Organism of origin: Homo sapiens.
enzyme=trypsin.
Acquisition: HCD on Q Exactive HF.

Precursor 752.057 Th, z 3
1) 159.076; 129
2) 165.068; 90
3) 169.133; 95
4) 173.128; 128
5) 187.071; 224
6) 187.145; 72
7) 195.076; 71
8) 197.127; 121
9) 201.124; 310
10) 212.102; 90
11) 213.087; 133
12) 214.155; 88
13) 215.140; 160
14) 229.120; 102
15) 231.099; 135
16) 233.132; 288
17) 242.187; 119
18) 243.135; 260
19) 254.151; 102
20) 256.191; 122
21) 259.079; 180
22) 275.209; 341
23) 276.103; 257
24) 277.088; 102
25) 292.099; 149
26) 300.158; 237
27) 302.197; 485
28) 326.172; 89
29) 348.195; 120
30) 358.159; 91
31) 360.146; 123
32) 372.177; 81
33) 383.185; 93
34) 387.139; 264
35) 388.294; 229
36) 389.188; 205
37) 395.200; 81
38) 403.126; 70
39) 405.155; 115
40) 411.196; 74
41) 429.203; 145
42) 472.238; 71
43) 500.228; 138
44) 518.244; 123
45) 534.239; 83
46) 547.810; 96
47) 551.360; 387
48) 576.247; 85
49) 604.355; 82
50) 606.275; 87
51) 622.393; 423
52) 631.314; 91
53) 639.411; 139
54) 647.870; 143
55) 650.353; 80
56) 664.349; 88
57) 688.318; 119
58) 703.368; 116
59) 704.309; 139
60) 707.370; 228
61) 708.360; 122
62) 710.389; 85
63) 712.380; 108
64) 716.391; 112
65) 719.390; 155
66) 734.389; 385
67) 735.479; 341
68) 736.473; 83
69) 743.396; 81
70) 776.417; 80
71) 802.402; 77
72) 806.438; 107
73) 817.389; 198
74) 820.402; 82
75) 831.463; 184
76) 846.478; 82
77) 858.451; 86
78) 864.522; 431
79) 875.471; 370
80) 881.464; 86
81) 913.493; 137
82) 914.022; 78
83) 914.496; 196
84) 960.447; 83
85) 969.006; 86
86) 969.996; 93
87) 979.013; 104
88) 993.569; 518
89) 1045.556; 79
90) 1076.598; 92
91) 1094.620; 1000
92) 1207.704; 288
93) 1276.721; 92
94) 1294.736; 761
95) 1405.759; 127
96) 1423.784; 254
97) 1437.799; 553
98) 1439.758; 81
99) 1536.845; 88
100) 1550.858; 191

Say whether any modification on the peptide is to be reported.
Yes (oxidation on M5 and methylation on E8).

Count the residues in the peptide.
Residues: 19.

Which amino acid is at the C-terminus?
Residue: lysine (K).

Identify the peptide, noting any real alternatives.
ADLEM(ox)QIE(me)SLTEELAYLKK (90%)

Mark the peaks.
159.08 is a2+; 173.13 is int SL-CO; 187.07 is b2+; 187.15 is int LT-CO; 201.12 is int SL; 213.09 is int E(me)S-H2O; 215.14 is int LT; 229.12 is int DL; 231.10 is int E(me)S; 242.19 is int LK; 243.14 is int LE; 259.08 is int EM(ox)-H2O; 275.21 is y2+; 276.10 is int M(ox)Q; 277.09 is int EM(ox); 300.16 is b3+; 348.20 is int LAY; 372.18 is int EEL; 388.29 is y3+; 389.19 is int M(ox)QI; 411.20 is b4-H2O+; 429.20 is b4+; 547.81 is y9++; 551.36 is y4+; 576.25 is b5+; 604.36 is y10++; 622.39 is y5+; 647.87 is y11++; 704.31 is b6+; 710.39 is y12-H2O++; 719.39 is y12++; 735.48 is y6+; 817.39 is b7+; 831.46 is y14-NH3++; 864.52 is y7+; 913.49 is y15++; 960.45 is b8+; 969.01 is y16-H2O++; 993.57 is y8+; 1076.60 is y9-H2O+; 1094.62 is y9+; 1207.70 is y10+; 1276.72 is y11-H2O+; 1294.74 is y11+; 1437.80 is y12+; 1550.86 is y13+

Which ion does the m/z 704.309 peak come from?
The identity of the m/z 704.309 peak is b6+: the first 6 residues (ADLEMQ), charge 1+.

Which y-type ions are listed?
y2, y3, y4, y5, y6, y7, y8, y9, y10, y11, y12, y13 and y15.

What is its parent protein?
Keratin, type I cytoskeletal 10 (KRT10, P13645), residues 267 to 285.

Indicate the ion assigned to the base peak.
The signal at m/z 1094.620 is annotated y9+: the last 9 residues (TEELAYLKK), charge 1+.